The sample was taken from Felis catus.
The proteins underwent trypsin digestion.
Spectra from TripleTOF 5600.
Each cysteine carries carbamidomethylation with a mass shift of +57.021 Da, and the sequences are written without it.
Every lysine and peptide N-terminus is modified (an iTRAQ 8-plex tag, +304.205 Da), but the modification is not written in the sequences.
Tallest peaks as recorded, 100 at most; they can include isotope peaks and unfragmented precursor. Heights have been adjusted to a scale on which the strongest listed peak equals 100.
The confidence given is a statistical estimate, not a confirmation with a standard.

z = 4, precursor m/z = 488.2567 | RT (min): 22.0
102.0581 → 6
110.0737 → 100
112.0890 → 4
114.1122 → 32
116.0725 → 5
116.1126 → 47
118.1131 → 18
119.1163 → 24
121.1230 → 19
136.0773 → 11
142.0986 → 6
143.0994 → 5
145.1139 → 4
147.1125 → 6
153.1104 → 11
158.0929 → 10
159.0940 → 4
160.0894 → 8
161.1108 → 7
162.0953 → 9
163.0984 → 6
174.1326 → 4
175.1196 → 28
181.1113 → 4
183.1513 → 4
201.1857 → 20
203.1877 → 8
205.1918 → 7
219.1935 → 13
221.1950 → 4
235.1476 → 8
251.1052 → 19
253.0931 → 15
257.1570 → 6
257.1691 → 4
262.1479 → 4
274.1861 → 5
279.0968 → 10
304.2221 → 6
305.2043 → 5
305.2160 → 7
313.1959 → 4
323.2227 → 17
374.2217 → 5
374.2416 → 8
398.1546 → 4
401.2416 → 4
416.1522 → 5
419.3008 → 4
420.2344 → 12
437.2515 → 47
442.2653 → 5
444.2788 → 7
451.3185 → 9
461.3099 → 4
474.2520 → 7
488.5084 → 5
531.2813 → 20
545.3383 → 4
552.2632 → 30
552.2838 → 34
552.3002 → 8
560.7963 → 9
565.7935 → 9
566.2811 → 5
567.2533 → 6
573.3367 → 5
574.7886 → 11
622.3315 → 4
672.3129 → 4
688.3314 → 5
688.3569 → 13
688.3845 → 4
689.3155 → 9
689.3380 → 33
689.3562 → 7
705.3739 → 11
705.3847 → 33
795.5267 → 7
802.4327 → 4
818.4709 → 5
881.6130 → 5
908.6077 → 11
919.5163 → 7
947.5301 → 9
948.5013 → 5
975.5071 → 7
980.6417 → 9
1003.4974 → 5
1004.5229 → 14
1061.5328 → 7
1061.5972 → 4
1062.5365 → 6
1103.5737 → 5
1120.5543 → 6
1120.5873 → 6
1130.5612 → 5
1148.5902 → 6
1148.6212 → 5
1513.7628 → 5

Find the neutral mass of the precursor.
1948.998 Da, from (m/z − 1.00728) × 4.

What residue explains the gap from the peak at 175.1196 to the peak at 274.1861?
Gap: 99.0665 | Match: valine (V) | Residue mass: 99.0684

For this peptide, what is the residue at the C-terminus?
R = arginine.

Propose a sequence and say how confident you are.
REDLEGGSLHDYVR (highly likely)

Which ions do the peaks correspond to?
110.0737 immonium H | 114.1122 tag reporter | 116.1126 tag reporter | 118.1131 tag reporter | 119.1163 tag reporter | 136.0773 immonium Y | 158.0929 y(1)-NH3 | 175.1196 y(1) | 251.1052 internal-DY-CO | 253.0931 internal-HD | 257.1570 y(2)-NH3 | 274.1861 y(2) | 279.0968 internal-DY | 305.2160 cleaved tag | 437.2515 y(3) | 461.3099 b(1) | 474.2520 b(5)++ | 531.2813 b(7)++ | 552.2838 y(4) | 565.7935 b(8)-H2O++ | 566.2811 b(8)-NH3++ | 573.3367 b(2)-NH3 | 574.7886 b(8)++ | 622.3315 b(9)-H2O++ | 672.3129 y(5)-NH3 | 688.3569 b(3)-NH3 | 689.3380 y(5) | 705.3847 b(3) | 802.4327 y(6) | 818.4709 b(4) | 919.5163 a(5) | 947.5301 b(5) | 975.5071 p++ | 1003.4974 y(9) | 1004.5229 b(6) | 1061.5328 b(7) | 1062.5365 b(7) isotope | 1120.5873 a(8) | 1130.5612 b(8)-H2O | 1148.5902 b(8) | 1513.7628 b(11)

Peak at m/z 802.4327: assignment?
The identity of the m/z 802.4327 peak is y(6): the last 6 residues (LHDYVR), charge 1+.